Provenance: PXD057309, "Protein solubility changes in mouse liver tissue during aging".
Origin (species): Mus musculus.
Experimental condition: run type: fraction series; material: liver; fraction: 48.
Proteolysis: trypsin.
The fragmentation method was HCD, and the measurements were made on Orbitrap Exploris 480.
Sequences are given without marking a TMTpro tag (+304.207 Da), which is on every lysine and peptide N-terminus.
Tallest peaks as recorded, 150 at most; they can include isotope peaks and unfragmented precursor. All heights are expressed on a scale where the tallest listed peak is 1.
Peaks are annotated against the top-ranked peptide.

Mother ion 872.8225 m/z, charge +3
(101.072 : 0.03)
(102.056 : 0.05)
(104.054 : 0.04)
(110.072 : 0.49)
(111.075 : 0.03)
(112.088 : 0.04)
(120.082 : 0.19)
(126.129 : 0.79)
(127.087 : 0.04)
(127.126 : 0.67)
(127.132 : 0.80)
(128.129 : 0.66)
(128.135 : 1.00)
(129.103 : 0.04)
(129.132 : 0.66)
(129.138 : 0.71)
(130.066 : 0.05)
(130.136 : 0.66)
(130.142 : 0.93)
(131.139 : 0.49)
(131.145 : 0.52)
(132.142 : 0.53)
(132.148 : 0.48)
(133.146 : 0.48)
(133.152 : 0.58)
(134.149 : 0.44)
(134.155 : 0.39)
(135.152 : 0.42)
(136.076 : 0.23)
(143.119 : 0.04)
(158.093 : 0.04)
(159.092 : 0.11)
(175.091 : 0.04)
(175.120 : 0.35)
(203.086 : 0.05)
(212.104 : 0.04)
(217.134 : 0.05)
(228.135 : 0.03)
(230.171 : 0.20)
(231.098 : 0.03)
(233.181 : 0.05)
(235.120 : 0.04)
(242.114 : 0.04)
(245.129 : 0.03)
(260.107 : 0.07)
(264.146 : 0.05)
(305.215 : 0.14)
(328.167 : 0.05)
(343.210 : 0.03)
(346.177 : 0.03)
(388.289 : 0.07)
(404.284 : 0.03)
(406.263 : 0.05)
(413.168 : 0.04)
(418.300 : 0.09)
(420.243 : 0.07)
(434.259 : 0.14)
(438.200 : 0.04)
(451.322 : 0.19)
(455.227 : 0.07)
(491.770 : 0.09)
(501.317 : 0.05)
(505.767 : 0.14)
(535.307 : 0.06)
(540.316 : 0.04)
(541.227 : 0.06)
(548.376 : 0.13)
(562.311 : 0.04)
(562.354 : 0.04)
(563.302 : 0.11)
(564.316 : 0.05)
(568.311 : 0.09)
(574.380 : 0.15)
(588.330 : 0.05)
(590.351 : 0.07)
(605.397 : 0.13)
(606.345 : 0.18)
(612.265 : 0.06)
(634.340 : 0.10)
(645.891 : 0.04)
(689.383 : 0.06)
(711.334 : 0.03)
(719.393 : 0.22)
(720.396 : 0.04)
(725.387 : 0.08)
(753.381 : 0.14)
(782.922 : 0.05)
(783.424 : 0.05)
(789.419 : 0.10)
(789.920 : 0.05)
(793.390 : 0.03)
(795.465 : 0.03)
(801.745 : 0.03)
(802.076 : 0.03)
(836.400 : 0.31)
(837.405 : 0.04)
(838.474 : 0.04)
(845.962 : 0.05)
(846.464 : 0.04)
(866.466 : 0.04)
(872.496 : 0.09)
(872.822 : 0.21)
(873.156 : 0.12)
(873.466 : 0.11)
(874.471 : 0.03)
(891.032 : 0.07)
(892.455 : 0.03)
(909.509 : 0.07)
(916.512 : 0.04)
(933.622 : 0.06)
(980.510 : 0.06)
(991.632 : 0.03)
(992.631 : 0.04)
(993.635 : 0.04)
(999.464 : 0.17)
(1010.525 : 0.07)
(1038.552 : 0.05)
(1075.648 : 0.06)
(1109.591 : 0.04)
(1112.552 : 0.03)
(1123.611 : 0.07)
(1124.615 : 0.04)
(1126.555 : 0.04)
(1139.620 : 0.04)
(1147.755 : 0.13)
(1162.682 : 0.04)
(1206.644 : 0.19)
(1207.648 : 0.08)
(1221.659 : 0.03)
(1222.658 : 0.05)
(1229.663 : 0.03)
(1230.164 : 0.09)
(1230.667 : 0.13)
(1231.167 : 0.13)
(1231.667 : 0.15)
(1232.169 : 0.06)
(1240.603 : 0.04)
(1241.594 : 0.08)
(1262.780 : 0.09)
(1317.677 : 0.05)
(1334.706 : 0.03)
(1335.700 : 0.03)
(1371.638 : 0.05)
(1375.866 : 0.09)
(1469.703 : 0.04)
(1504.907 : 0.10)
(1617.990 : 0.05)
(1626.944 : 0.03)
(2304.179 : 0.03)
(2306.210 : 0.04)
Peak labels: 175.120: y(1), 501.317: y(4), 933.622: y(5), 1147.755: y(7), 574.380: y(7)++, 1262.780: y(8), 1375.866: y(9), 1504.907: y(10), 1617.990: y(11), 891.032: y(12)++, 434.259: b(1), 563.302: b(2), 634.340: b(3), 836.400: b(5), 999.464: b(6), 1112.552: b(7), 1241.594: b(8), 1469.703: b(10), 158.093: y(1)-NH3, 406.263: a(1), 535.307: a(2), 606.345: a(3), 872.822: precursor+++, 102.056: imm(E), 112.088: imm(R-NH3), 136.076: imm(Y), 305.215: intact tag, 126.129: reporter, 127.126: reporter, 127.132: reporter, 128.129: reporter, 128.135: reporter, 129.132: reporter, 129.138: reporter, 130.136: reporter, 130.142: reporter, 131.139: reporter, 131.145: reporter, 132.142: reporter, 132.148: reporter, 133.146: reporter, 133.152: reporter, 134.149: reporter, 134.155: reporter, 135.152: reporter, 837.405: b(5) iso1, 873.156: precursor+++ iso1
Assignment: EEASDYLELDTIKNLVR, secure, 99%
Modified residues: only the fixed ones; Calculated monoisotopic mass: 2615.4303 Da; Error: +5.9 ppm; Bonds covered: 12 of 16; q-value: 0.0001; Taxon: Mus musculus; Observed mass: 2615.446 Da; Residues whose order the peaks leave open: S4-D5, T11-I12, N14-V16